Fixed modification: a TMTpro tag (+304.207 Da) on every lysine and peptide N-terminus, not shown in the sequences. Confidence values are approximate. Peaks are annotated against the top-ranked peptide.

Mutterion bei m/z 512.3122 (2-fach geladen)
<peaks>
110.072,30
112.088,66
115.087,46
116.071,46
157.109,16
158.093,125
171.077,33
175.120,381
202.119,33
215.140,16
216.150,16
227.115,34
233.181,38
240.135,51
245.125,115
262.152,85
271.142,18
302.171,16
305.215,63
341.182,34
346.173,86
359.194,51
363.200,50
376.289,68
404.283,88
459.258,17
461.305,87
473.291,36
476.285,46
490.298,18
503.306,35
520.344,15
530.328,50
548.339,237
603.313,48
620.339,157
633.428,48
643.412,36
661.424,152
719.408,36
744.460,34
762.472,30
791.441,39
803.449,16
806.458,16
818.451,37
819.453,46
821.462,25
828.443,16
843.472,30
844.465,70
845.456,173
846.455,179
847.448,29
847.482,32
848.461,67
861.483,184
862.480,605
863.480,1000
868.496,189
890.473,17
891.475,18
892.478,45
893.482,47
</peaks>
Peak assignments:
y1 +R	175.120
y2 +S	262.152
y3 +T	363.200
y4 +L	476.285
y6 +GS	620.339
b1 +V	404.283
b2 +G	461.305
b3 +S	548.339
b4 +L	661.424
b5 +T	762.472
y1-H2O	157.109
y1-NH3	158.093
y2-NH3	245.125
y3-NH3	346.173
y4-NH3	459.258
y6-NH3	603.313
b3-H2O	530.328
b4-H2O	643.412
b5-H2O	744.460
a1	376.289
a3	520.344
a4	633.428
p-H2O++	503.306
internal SLT	302.171
internal GSLT	359.194
imm(R-NH3)	112.088
tag ion	305.215
Possible sequences:
1. VGSLTSR, 99%
Modifications: only the fixed ones; Monoisotopic mass: 1022.6045 Da; Precursor error: +5.2 ppm; Matched intensity: 40%; Bond coverage: 6 of 6; Neutral mass: 1022.610 Da; Order not fixed by the main ion series: none

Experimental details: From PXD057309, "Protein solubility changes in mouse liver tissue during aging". Organism: Mus musculus. Sample details: run type: fraction series; material: liver; fraction: 40. Protease for the digest: trypsin. Fragment spectra were generated by HCD and measured on Orbitrap Exploris 480.